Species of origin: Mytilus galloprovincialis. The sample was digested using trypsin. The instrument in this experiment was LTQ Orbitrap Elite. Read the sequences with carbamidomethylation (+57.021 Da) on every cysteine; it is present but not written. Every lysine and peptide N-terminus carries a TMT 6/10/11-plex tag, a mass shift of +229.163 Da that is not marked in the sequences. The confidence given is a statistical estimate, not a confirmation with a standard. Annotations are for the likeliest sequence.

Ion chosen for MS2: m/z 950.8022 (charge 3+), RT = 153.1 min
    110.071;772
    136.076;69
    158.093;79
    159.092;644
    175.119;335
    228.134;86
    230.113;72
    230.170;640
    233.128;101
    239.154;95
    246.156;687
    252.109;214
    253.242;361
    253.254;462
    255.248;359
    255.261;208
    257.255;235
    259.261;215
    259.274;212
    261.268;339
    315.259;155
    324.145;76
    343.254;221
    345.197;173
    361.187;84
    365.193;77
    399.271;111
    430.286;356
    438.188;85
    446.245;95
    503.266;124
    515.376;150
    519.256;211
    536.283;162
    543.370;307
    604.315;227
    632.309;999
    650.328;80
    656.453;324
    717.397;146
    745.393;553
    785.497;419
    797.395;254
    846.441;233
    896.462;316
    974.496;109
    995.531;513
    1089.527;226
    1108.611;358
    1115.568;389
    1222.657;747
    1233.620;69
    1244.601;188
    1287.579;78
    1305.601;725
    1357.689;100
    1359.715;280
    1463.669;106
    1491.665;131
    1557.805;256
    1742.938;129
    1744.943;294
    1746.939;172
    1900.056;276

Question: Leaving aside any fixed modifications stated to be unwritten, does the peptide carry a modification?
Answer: No modification to report.

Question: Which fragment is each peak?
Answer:
175.119  y1
536.283  y4
650.328  y5
797.395  y6
896.462  y7
995.531  y8
1108.611  y9
1222.657  y10
1359.715  y11
345.197  b1
446.245  b2
503.266  b3
632.309  b4
745.393  b5
846.441  b6
974.496  b7
1089.527  b8
1305.601  b10
158.093  y1-NH3
519.256  y4-NH3
1244.601  y21-H2O^2
1287.579  b10-H2O
604.315  a4
717.397  a5
228.134  internal NI
230.113  internal TQ
252.109  internal HN
324.145  internal WH
361.187  internal VFN
365.193  internal HNI
438.188  internal WHN
110.071  imm H
136.076  imm Y
159.092  imm W
230.170  intact tag

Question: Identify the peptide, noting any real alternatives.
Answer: {"DTGEITQDTDWHNIVVFNPYTR": "firm"}
Likely interfering peptide: LSLLEPTSLEQVDAR (2+), giving y2 246.156, b2 430.286, b3 543.370, b4 656.453, b5 785.497, y10 1115.568, y12 1357.689, y14 1557.805